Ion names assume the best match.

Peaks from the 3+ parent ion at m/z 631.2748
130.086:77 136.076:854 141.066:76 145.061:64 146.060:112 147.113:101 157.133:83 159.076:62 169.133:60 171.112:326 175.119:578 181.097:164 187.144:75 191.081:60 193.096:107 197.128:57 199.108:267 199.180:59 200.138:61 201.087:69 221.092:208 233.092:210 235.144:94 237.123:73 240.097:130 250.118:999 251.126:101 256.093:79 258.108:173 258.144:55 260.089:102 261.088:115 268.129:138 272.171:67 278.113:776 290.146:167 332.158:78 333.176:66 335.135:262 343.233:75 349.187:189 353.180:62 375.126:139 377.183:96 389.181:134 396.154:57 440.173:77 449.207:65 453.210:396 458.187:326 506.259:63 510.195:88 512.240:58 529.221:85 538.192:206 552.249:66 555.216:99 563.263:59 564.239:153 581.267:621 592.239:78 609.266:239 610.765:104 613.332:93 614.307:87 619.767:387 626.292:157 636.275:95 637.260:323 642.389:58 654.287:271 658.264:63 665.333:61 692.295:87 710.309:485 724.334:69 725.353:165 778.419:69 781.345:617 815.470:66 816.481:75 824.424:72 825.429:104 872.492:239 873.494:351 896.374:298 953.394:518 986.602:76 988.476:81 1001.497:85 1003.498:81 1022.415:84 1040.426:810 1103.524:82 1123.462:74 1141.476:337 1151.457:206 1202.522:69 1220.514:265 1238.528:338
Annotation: 175.119 (y1); 290.146 (y2); 453.210 (y3); 581.267 (y4); 710.309 (y5); 781.345 (y6); 896.374 (y7); 953.394 (y8); 1040.426 (y9); 1141.476 (y10); 1238.528 (y11); 619.767 (y11^2); 278.113 (b2); 335.135 (b3); 555.216 (b5); 654.287 (b6); 564.239 (y4-NH3); 692.295 (y5-H2O); 440.173 (y7-NH3^2); 1022.415 (y9-H2O); 1123.462 (y10-H2O); 1220.514 (y11-H2O); 610.765 (y11-H2O^2); 261.088 (b2-NH3); 538.192 (b5-NH3); 636.275 (b6-H2O); 637.260 (b6-NH3); 250.118 (a2); 626.292 (a6); 145.061 (int SG); 169.133 (int VP-CO); 171.112 (int PT-CO); 181.097 (int PT-H2O); 193.096 (int YG-CO); 197.128 (int VP); 199.108 (int PT); 201.087 (int AE); 221.092 (int YG); 240.097 (int EQ-H2O); 258.108 (int EQ); 260.089 (int SGD); 377.183 (int GYGV); 458.187 (int PTSGD); 529.221 (int PTSGDA); 136.076 (Imm-Y)
Candidate: NYGYGVPTSGDAEQYDR (very strong)
Mods: none | Molecular formula: C81H114N22O31 | Calculated mass: 1890.8020 Da | Explained intensity: 71% | Backbone bonds with an ion: 14 of 16 | Order not shown by the fragments: N1-Y2, Y4-G5

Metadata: The material is from Maribacter sp. MAR_2009_72. Conditions of this sample: strain: MAR_2009_72 (DSM 29384); material: cells; medium: HaHa_100V with 0.3 g/L casamino acids; treatment: galactose; dose: 2 g/L; time: harvest at OD600 0.25. The enzyme used for digestion was trypsin. Spectra from Q Exactive HF, fragmentation method HCD.